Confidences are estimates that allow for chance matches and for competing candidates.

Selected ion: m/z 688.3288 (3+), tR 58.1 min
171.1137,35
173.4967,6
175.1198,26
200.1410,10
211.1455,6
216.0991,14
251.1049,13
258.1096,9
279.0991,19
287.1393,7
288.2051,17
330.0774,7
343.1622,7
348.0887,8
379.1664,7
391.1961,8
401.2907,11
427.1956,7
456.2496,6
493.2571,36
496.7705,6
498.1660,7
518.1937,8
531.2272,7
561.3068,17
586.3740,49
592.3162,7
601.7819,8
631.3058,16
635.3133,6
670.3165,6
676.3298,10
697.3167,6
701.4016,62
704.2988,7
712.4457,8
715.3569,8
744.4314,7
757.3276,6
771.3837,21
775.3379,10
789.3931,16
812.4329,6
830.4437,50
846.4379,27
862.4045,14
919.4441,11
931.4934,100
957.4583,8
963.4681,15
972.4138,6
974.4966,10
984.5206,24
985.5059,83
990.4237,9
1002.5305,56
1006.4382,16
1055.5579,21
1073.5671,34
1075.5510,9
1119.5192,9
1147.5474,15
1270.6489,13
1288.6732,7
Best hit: AVEGC(cm)VSASQAATEDGQLLR
Certainty: confident
Formula: C83H139N25O34S; Precursor mass error: +0.4 ppm; Share of listed intensity explained: 66%; Backbone bonds with an ion: 13 of 19; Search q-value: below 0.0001; Protein: Talin-1 (Tln1, P26039); Protein's organism: Mus musculus; Measured neutral mass: 2061.965 Da
Assigned peaks: 171.11 b2; 175.12 y1; 216.10 internal-SQ; 287.14 internal-ASQ; 288.21 y2; 330.08 internal-EGC(cm)-H2O; 348.09 internal-EGC(cm); 401.29 y3; 493.26 y9-NH3(2+); 518.19 b5; 586.37 y5; 592.32 y11-H2O(2+); 701.40 y6; 704.30 b7; 715.36 y14-NH3(2+); 757.33 b8-H2O; 775.34 b8; 812.43 y7-H2O; 830.44 y7; 931.49 y8; 972.41 b10-H2O; 984.52 y9-H2O; 985.51 y9-NH3; 990.42 b10; 1002.53 y9; 1055.56 y10-H2O; 1073.57 y10; 1270.65 y12-H2O; 1288.67 y12

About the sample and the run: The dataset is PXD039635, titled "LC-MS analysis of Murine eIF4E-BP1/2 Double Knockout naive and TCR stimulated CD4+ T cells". The biological material was derived from Mus musculus. The sample: material: CD4+ T cells. The digestion used trypsin. Spectra were acquired on Orbitrap Fusion.